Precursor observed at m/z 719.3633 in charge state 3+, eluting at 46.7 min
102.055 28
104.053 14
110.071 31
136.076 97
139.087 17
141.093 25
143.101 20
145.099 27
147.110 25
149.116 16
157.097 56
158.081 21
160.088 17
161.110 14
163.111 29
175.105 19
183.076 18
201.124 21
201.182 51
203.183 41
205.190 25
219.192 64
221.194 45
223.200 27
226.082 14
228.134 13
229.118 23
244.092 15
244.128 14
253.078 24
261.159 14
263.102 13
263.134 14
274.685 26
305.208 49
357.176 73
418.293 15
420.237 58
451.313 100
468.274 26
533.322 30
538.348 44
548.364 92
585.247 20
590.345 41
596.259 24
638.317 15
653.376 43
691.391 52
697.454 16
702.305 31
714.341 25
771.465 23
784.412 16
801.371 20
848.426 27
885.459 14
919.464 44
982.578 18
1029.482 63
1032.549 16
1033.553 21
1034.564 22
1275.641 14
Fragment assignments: 451.31: y1 | 538.35: y2 | 653.38: y3 | 784.41: y4 | 885.46: y5 | 468.27: b1 | 714.34: b3 | 801.37: b4 | 1029.48: b6 | 102.06: imm E | 104.05: imm M | 136.08: imm Y
First choice: (itraq8)-YMDSLDLETMDSK(itraq8) (prob. 99%)
Molecular formula: C78[13C]14H150N20[15N]2O32S2
Calculated mass: 2155.0638 Da
Precursor mass error: +2.0 ppm
Backbone bonds with an ion: 9 of 12
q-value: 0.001
From protein: NEDD8-activating enzyme E1 regulatory subunit (C7M84_004912, A0A423TJ75)
Precursor neutral mass: 2155.068 Da

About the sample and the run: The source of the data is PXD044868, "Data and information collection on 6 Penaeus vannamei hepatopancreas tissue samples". Species of origin: Penaeus vannamei. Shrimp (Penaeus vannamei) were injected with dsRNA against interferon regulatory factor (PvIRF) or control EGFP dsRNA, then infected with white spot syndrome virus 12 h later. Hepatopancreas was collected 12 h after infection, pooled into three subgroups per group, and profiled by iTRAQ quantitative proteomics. The sample: material: hepatopancreas; treatment: white spot syndrome virus infection; time: 12 h post infection. Enzyme: trypsin. The peptides were measured on Q Exactive HF.